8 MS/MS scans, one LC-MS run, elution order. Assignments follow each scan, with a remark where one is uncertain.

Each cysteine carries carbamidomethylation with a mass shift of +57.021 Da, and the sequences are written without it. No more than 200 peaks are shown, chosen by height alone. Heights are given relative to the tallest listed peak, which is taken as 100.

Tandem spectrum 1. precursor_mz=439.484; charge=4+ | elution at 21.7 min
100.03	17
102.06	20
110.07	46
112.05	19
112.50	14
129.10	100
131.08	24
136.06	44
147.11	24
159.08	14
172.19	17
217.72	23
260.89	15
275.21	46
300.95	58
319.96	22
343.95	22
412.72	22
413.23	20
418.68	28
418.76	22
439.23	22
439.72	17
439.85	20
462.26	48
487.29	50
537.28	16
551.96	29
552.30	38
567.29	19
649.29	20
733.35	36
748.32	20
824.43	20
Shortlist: {"TGSKTEEVVAEHPDKK": "confident"}
Calculated monoisotopic mass: 1753.8846 Da
Measured neutral mass: 1753.907 Da
Labelled peaks: imm E 102.06 | imm H 110.07 | y1-H2O 129.10 | a2 131.08 | y1 147.11 | b2 159.08 | y2 275.21 | y7++ 412.72 | y7++ iso1 413.23 | y8++ 462.26 | y4 487.29 | y15+++ 551.96 | y15+++ iso1 552.30 | b7 733.35 | y7 824.43

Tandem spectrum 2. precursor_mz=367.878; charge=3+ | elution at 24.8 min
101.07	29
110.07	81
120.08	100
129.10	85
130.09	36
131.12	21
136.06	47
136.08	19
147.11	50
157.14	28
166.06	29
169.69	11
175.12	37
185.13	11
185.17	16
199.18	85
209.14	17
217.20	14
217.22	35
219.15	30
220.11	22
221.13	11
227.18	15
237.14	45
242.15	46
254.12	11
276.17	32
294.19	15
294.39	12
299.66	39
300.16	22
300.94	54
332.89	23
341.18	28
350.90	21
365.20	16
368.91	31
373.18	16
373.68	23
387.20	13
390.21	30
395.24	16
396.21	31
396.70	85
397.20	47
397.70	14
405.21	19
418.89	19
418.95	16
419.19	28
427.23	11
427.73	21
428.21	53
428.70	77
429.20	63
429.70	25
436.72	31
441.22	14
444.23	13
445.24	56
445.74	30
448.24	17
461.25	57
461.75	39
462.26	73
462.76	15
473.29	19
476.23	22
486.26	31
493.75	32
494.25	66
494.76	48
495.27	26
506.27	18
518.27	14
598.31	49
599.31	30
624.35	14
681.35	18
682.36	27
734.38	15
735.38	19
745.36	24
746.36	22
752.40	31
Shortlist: {"IVHQTQTFK": "confident"}
Calculated monoisotopic mass: 1100.5978 Da
Protein's organism: Carnobacterium divergens
Measured neutral mass: 1100.612 Da
Labelled peaks: imm Q 101.07 | imm H 110.07 | imm F 120.08 | y1-H2O 129.10 | y1-NH3 130.09 | y1 147.11 | a2 185.17 | y2 294.19 | int(VHQ) 365.20 | y3 395.24 | b7-NH3++ 396.21 | y7-NH3++ 436.72 | y7++ 445.24 | y7++ iso1 445.74 | b4-NH3 461.25 | y8-NH3++ 486.26 | y4-NH3 506.27 | y5 624.35 | y6-NH3 735.38 | y6 752.40

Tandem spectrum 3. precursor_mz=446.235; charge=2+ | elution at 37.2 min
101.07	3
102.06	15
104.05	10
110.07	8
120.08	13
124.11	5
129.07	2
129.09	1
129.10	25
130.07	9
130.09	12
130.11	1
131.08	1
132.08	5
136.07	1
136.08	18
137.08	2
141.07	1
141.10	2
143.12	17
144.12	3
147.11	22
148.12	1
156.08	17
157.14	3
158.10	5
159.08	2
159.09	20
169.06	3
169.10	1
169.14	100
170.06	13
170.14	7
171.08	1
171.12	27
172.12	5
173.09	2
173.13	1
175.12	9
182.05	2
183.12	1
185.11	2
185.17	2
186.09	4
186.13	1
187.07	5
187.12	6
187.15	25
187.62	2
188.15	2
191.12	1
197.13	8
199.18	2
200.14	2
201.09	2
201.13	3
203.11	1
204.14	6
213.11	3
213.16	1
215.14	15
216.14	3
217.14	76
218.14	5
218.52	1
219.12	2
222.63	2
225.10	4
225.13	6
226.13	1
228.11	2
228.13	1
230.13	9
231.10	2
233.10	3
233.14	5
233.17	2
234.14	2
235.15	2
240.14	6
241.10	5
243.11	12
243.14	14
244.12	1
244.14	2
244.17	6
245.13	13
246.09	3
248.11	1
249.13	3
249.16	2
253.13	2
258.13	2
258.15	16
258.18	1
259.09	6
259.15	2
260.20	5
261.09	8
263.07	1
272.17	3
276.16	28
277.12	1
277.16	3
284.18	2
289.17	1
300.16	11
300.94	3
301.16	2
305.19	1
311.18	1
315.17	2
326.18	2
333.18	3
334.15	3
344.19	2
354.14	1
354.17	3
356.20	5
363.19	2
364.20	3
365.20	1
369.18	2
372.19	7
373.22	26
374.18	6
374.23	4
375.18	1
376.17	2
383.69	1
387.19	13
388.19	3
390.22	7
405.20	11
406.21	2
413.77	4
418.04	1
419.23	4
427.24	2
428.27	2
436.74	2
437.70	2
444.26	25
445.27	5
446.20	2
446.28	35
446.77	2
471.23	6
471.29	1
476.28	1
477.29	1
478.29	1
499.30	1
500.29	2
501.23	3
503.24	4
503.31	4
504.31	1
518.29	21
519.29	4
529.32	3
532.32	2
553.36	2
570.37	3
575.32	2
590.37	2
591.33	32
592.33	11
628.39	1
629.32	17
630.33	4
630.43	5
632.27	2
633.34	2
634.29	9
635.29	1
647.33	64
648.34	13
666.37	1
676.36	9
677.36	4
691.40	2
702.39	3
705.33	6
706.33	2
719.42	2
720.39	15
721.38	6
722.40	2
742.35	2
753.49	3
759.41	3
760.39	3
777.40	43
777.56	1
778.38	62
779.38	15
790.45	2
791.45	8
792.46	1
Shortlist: unassigned
Measured neutral mass: 890.455 Da

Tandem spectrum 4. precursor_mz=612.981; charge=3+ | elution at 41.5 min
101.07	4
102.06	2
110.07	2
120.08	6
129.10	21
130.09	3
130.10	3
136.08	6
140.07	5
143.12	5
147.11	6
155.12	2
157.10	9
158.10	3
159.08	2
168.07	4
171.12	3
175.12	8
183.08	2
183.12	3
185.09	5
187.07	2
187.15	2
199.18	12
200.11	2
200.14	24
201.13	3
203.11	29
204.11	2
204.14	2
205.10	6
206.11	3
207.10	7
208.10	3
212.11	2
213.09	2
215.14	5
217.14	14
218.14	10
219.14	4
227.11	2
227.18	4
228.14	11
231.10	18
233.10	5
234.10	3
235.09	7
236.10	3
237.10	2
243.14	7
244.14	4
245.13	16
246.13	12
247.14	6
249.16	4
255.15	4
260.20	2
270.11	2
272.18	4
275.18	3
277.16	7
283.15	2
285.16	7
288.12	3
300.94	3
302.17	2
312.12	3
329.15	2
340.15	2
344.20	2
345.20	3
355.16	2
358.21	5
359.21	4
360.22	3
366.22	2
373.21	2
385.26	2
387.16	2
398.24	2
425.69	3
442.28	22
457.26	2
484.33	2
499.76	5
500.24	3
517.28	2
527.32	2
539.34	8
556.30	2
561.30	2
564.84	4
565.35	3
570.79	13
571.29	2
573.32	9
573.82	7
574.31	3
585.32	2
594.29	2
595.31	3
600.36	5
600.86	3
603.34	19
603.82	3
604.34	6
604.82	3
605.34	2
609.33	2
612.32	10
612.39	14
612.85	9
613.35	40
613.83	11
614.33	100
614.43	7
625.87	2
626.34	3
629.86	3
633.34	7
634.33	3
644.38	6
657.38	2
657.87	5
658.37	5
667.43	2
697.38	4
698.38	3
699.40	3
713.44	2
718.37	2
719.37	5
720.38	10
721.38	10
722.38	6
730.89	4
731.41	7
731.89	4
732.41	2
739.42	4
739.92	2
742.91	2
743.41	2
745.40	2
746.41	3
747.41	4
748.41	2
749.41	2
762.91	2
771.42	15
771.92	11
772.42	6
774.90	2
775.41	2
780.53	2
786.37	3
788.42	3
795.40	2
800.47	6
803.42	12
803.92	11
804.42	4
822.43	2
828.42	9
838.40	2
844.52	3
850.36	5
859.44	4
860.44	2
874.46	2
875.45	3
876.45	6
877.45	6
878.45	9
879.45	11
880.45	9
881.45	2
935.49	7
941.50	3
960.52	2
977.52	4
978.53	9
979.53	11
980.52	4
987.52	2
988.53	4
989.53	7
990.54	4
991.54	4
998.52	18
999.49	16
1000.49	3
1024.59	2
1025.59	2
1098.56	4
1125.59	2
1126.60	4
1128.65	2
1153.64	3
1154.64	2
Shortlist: none found
Measured neutral mass: 1835.921 Da

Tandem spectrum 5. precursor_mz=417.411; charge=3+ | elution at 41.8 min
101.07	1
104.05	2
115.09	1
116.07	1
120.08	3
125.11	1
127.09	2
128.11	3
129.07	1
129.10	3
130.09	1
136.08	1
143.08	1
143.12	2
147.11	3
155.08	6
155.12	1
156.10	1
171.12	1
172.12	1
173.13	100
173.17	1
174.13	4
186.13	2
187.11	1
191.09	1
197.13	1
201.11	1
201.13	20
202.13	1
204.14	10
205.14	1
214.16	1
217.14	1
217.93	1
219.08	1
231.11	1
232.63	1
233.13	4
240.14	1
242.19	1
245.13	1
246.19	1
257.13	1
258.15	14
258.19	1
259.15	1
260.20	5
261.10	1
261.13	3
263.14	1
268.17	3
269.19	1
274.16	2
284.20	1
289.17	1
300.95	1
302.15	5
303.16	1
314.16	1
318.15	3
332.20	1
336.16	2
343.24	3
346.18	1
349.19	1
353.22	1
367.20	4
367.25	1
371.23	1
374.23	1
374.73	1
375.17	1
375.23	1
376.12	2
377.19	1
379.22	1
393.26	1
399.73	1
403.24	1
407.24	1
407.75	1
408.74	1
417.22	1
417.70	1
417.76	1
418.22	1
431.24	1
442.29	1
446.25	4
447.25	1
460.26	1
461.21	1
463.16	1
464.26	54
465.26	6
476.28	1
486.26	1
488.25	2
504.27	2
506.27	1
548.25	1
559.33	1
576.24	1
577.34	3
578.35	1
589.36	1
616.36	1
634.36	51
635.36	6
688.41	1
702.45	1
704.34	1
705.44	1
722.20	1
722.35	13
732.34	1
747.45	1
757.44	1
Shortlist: no reliable match
Measured neutral mass: 1249.211 Da

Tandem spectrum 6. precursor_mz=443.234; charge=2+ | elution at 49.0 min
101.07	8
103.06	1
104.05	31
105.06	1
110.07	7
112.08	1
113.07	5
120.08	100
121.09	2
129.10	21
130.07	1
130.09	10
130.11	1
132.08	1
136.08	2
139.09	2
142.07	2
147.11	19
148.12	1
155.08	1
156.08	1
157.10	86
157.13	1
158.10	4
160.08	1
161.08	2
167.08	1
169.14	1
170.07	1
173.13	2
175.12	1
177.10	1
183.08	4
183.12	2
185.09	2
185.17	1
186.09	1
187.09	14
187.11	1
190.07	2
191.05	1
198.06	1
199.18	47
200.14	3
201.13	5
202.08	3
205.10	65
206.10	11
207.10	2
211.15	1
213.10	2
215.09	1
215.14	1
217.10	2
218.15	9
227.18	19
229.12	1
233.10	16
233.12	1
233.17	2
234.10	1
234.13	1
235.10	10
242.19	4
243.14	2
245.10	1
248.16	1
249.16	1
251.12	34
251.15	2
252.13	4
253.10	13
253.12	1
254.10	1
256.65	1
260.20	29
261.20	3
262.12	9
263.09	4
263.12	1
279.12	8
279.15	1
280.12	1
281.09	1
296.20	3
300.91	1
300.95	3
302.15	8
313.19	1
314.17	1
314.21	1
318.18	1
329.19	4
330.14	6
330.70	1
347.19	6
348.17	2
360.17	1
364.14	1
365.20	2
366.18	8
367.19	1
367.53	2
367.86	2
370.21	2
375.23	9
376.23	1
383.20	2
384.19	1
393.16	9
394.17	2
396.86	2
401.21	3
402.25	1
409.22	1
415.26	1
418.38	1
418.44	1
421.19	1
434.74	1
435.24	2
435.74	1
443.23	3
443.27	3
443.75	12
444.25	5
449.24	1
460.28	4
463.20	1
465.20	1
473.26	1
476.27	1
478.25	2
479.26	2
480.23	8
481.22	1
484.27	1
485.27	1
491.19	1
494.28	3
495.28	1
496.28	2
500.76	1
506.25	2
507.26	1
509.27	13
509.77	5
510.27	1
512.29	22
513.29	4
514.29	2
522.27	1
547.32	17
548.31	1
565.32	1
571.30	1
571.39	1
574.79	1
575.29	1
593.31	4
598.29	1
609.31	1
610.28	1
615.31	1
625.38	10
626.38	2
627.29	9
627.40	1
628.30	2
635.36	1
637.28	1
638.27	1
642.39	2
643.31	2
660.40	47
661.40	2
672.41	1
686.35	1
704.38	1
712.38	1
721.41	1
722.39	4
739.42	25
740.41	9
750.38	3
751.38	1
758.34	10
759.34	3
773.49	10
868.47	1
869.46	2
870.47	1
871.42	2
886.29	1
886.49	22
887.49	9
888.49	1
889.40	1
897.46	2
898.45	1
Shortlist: none found
Measured neutral mass: 884.453 Da

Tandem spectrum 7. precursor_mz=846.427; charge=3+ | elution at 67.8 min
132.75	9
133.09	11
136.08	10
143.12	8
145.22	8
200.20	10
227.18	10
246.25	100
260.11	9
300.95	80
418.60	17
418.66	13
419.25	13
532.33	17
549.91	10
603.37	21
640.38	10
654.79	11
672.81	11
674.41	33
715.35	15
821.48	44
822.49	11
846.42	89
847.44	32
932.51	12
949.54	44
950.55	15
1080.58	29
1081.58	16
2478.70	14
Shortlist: {"INDQYGHAAGDTTLMQFAALLMR": "fairly confident"}
Calculated monoisotopic mass: 2536.2203 Da
Protein's organism: Carnobacterium divergens
Measured neutral mass: 2536.259 Da
Labelled peaks: imm Y 136.08 | int(LL) 227.18 | int(MQ) 260.11 | y3 419.25 | y4 532.33 | y5 603.37 | b13++ 672.81 | y6 674.41 | y7 821.48 | y7 iso1 822.49 | parent+++ 846.42 | y8-NH3 932.51 | y8 949.54 | y8 iso1 950.55 | y9 1080.58 | y9 iso1 1081.58

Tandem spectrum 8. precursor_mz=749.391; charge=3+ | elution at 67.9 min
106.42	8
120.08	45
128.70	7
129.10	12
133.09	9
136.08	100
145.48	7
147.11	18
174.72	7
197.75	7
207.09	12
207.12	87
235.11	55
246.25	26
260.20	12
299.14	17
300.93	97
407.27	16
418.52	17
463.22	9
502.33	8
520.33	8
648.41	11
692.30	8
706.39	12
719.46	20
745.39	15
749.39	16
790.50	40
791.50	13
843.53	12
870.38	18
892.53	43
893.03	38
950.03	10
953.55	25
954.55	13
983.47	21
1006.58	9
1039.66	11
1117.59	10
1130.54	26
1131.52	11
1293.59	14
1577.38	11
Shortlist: {"VDQFNHELFYYAAQIFLK": "confident"}
Calculated monoisotopic mass: 2245.1208 Da
Measured neutral mass: 2245.151 Da
Labelled peaks: imm F 120.08 | y1-H2O 129.10 | imm Y 136.08 | y1 147.11 | y2 260.20 | y3 407.27 | y5 648.41 | y6 719.46 | parent+++ 749.39 | y7 790.50 | y7 iso1 791.50 | b7 870.38 | y8 953.55 | y8 iso1 954.55 | b8 983.47 | b9 1130.54 | b10 1293.59

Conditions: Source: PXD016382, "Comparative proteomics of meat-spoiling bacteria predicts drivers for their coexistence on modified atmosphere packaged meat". Recorded for this sample: material: bacterial cells; medium: meat simulation medium; time: exponential growth phase. Digest: trypsin. Peptides were fragmented with HCD and the spectra were recorded on Q Exactive HF-X.